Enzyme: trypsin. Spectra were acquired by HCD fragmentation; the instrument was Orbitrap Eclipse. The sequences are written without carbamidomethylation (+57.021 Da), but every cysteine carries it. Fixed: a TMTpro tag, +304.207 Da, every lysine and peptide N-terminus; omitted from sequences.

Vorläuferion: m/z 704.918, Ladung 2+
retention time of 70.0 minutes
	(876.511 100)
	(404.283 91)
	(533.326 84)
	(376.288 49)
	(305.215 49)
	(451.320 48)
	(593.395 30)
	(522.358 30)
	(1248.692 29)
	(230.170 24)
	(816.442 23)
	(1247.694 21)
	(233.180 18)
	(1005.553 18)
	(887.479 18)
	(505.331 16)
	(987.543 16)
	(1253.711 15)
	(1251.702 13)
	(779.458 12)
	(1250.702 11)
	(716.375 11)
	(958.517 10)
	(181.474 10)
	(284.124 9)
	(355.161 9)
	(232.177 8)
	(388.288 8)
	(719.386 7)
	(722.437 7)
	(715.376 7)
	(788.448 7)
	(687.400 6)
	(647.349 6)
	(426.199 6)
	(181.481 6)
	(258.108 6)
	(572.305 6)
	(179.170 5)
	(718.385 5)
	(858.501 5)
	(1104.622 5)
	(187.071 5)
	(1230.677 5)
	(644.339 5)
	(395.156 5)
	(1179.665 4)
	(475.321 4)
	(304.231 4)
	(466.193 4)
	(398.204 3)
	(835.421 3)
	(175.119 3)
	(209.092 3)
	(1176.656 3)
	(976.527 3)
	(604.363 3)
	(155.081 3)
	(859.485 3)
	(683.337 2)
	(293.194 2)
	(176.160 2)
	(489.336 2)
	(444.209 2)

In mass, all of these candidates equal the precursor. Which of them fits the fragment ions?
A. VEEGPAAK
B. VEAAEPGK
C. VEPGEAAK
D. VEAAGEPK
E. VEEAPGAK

C. b and y ion matches: 11 for A, 7 for B, 13 for C, 7 for D and 8 for E.

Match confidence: high
Ion assignments: 155.081 (int PG), 187.071 (int GE), 258.108 (int GEA), 284.124 (int EPG), 305.215 (tag ion), 355.161 (int PGEA), 376.288 (a1), 404.283 (b1), 426.199 (int PGEAA), 451.320 (y1), 505.331 (a2), 522.358 (y2), 533.326 (b2), 593.395 (y3), 687.400 (b4), 722.437 (y4), 779.458 (y5), 788.448 (a5), 816.442 (b5), 858.501 (y6-H2O), 859.485 (y6-NH3), 876.511 (y6), 887.479 (b6), 958.517 (b7), 987.543 (y7-H2O), 1005.553 (y7)